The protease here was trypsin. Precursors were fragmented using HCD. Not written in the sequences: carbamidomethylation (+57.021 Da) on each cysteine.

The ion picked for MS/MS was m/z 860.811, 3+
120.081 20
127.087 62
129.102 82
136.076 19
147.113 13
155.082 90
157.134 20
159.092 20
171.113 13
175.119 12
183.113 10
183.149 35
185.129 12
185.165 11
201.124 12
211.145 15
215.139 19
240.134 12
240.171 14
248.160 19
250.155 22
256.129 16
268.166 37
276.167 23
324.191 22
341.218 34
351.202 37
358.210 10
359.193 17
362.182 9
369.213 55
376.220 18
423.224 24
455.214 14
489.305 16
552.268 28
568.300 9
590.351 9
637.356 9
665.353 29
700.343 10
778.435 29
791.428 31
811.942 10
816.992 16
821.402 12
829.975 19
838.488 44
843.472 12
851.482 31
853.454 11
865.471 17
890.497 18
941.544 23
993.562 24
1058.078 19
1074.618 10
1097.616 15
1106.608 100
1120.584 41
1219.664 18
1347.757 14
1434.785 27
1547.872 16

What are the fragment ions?
147.113: y_1 +K, 248.160: y_2 +T, 376.220: y_3 +Q, 489.305: y_4 +L, 590.351: y_5 +T, 890.497: y_8 +VSN, 1120.584: y_10 +TE, 1219.664: y_11 +V, 1347.757: y_12 +K, 1434.785: y_13 +S, 1547.872: y_14 +L, 1058.078: y_19^2, 1106.608: y_20^2 +P, 155.082: b_2 +GP, 268.166: b_3 +L, 369.213: b_4 +T, 791.428: b_8, 129.102: y_1-18, 358.210: y_3-18, 359.193: y_3-17, 1097.616: y_20-18^2, 250.155: b_3-18, 351.202: b_4-18, 127.087: a_2, 240.171: a_3, 341.218: a_4, 183.113: int(LS-18), 183.149: int(PL-28), 201.124: int(LS), 211.145: int(PL), 215.139: int(LT), 423.224: int(PPLD), 455.214: int(PLDE), 552.268: int(PPLDE), 568.300: int(PLDEI), 665.353: int(PPLDEI)

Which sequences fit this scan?
GPLTPPLDEILSKVTEVSNTLQTK (prob. 0.99)